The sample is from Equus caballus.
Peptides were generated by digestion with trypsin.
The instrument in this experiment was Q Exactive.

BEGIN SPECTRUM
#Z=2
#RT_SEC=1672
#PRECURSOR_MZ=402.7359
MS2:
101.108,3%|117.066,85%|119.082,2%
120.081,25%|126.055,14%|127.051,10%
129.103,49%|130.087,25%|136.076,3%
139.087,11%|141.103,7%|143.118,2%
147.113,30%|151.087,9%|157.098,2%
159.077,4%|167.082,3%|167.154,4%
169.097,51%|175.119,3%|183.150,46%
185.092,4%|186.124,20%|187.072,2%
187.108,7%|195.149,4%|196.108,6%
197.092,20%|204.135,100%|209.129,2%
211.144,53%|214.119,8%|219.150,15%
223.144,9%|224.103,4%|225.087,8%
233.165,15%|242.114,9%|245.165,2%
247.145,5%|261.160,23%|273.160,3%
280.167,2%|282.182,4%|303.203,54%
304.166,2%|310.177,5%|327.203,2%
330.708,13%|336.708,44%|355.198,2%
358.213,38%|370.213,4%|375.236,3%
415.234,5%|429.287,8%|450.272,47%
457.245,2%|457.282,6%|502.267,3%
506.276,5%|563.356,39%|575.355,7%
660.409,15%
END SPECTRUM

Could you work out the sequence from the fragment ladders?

Precursor neutral mass is 803.457 Da (m/z 402.7359, charge state 2+).

The y ions, taken from the C-terminus, build up from water plus a proton (19.018):
y1 147.113: +128.095 = K
y2 204.135: +57.022 = G
y3 303.203: +99.068 = V
y4 450.272: +147.069 = F
y5 563.356: +113.084 = L/I
y6 660.409: +97.053 = P
Delta (MH+ - last y): 144.06 = S with the terminal +57.02

The b series is read from the N-terminus and starts from a proton (1.007):
b? 242.114: +241.107 = residues not identified by this step
b? 355.198: +113.084 = L/I
b? 502.267: +147.069 = F
Interval from the last b ion to the full peptide (MH+ less H2O): 284.19 = a gap consistent with K + R

Assigned peptide [Carbamidomethyl]-SPLFVGK, theoretical mass 803.454 Da. The steps do not tell L from I, so the letters chosen there are not shown by the ladders.

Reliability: fairly high
Labelled peaks:
- 147.113: y1
- 204.135: y2
- 303.203: y3
- 450.272: y4
- 563.356: y5
- 282.182: y5^2
- 660.409: y6
- 330.708: y6^2
- 242.114: b2
- 355.198: b3
- 502.267: b4
- 129.103: y1-H2O
- 130.087: y1-NH3
- 186.124: y2-H2O
- 187.108: y2-NH3
- 224.103: b2-H2O
- 117.066: a1
- 214.119: a2
- 327.203: a3
- 157.098: VG internal
- 183.150: PL-CO internal
- 211.144: PL internal
- 219.150: FV-CO internal
- 233.165: LF-CO internal
- 247.145: FV internal
- 261.160: LF internal
- 304.166: FVG internal
- 358.213: PLF internal
- 457.282: PLFV internal
- 101.108: immonium K
- 120.081: immonium F